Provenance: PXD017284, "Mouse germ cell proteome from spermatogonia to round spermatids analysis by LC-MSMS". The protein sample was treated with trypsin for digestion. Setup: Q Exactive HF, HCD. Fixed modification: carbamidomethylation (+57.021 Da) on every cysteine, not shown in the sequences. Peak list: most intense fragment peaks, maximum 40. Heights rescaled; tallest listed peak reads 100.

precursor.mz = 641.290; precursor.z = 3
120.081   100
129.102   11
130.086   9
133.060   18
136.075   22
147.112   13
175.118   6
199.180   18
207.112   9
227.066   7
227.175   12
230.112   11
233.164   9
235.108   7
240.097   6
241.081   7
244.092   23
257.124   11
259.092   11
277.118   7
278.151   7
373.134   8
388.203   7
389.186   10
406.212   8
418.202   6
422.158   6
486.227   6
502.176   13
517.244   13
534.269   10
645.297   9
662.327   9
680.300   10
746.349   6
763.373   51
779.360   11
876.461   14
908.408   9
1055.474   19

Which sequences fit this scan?
DQEEYFSFITQQQMK (confidence 0.99)

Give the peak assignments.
{"immonium F": 120.081, "y1-H2O": 129.102, "y1-NH3": 130.086, "immonium Y": 136.075, "y1": 147.112, "int FS-CO": 207.112, "b2-NH3": 227.066, "int TQ": 230.112, "int FS": 235.108, "int EE-H2O": 241.081, "b2": 244.092, "int QQ": 257.124, "int EE": 259.092, "y2": 278.151, "b3": 373.134, "y3-H2O": 388.203, "y3-NH3": 389.186, "y3": 406.212, "int TQQQ": 486.227, "b4": 502.176, "y4-NH3": 517.244, "y4": 534.269, "y5-NH3": 645.297, "y5": 662.327, "y6-NH3": 746.349, "y6": 763.373, "y7": 876.461}
Likely also present: ILFEVFDENR, 2+, precursor 641.32. Ions: y1 175.118, b2 227.175, y3 418.202, y5 680.300, y7 908.408, y8 1055.474